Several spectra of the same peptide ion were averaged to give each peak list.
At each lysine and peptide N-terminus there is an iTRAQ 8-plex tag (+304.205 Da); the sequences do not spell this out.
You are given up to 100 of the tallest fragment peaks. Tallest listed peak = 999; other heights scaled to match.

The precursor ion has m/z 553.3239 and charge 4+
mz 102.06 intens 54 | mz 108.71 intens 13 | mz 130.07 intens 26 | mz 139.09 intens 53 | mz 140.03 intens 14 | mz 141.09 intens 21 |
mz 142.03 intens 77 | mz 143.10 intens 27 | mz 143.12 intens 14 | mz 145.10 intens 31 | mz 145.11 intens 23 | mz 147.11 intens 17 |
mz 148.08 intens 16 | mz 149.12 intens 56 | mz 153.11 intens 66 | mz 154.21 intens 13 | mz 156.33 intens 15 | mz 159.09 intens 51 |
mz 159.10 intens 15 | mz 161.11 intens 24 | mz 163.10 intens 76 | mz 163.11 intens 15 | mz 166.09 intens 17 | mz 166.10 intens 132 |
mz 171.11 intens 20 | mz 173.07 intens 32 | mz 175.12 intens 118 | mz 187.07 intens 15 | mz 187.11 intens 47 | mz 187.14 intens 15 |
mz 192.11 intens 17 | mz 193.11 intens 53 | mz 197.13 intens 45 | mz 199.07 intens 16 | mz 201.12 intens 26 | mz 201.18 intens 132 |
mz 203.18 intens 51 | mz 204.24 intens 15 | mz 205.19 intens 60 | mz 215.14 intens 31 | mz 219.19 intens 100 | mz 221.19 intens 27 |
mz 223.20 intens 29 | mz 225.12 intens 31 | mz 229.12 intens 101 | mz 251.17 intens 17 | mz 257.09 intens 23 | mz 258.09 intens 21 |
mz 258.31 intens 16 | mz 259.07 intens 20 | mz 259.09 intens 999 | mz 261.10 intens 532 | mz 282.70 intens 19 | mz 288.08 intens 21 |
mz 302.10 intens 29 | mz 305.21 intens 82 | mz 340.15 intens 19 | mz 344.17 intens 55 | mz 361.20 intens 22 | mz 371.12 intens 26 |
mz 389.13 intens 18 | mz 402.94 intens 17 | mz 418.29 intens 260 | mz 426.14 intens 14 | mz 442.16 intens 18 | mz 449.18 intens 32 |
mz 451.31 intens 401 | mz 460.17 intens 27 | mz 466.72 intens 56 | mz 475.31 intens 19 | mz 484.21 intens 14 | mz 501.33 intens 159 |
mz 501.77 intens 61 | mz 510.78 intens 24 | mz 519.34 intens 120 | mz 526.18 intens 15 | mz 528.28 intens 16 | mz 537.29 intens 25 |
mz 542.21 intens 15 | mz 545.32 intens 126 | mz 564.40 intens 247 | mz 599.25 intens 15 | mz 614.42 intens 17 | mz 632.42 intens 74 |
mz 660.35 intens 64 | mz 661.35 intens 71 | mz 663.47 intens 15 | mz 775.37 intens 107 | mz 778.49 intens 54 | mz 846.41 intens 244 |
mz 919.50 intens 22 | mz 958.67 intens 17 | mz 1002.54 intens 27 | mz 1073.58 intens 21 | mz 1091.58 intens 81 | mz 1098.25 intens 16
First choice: LTLN(deam)GDTAVELDVLK
How sure: secure, 99%
Also possible: none
PTMs: deamidation on N4
Chemical formula: C84[13C]14H168N22[15N]2O32
Calculated monoisotopic mass: 2209.2667 Da
Bonds covered: 9 of 14
Protein match: Citrate synthase (gltA, P0ABH7)
Residues: 8-22
Organism: Escherichia coli
Stretches of unproven order: N4-D6, T7-A8, V9-L11
Peak labels: 451.31 -> y1, 564.40 -> y2, 282.70 -> y2++, 663.47 -> y3, 778.49 -> y4, 418.29 -> b1, 519.34 -> b2, 632.42 -> b3, 919.50 -> b6, 1091.58 -> b8, 501.33 -> b2-H2O, 1002.54 -> b7-H2O, 1073.58 -> b8-H2O, 288.08 -> internal-N(deam)GD, 389.13 -> internal-N(deam)GDT, 102.06 -> immonium E, 305.21 -> tag ion

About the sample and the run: The specimen is from Escherichia coli. How were the ions fragmented? By HCD.